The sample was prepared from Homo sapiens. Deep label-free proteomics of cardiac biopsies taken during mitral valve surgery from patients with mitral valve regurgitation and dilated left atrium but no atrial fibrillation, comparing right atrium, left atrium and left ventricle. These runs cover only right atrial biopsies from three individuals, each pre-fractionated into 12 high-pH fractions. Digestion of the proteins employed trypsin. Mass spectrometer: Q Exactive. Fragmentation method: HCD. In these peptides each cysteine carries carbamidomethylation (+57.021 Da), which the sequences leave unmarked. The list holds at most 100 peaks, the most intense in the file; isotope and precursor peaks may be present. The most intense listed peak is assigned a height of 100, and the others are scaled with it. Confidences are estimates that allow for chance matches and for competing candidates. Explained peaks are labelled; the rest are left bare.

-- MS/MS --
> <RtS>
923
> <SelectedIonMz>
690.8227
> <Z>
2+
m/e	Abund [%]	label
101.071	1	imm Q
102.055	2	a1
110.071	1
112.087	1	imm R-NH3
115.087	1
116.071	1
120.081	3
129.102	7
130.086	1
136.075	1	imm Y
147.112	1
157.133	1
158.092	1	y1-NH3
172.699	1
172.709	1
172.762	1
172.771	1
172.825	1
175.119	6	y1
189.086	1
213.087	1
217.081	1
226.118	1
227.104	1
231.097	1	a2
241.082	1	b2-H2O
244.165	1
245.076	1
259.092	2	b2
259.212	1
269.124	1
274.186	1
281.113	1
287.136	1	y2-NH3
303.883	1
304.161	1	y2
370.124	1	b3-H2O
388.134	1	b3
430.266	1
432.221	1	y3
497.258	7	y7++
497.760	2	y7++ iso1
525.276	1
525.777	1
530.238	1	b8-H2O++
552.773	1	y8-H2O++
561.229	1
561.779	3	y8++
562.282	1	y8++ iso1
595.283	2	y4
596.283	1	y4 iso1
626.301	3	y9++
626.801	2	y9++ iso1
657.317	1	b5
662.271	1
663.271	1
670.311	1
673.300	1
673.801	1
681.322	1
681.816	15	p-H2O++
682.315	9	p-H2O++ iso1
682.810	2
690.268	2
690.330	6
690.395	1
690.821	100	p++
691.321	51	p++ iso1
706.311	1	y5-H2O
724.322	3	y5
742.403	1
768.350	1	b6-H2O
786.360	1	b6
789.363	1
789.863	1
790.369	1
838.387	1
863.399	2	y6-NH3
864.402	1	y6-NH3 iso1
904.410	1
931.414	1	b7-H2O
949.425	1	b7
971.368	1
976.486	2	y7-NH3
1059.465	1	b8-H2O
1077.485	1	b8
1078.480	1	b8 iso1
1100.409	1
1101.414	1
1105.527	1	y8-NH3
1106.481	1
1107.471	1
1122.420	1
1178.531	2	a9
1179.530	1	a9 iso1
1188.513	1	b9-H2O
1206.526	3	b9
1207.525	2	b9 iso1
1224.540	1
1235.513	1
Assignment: EEELREYQER (prob. 99%)
Theoretical neutral mass: 1379.6317 Da | Error: -0.6 ppm | Cleavages seen: 8 of 9 | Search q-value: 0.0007 | Source protein: Eukaryotic translation initiation factor 3 subunit A (EIF3A, Q14152) | Organism: Homo sapiens | Neutral mass: 1379.631 Da | Residues whose order the peaks leave open: L4-R5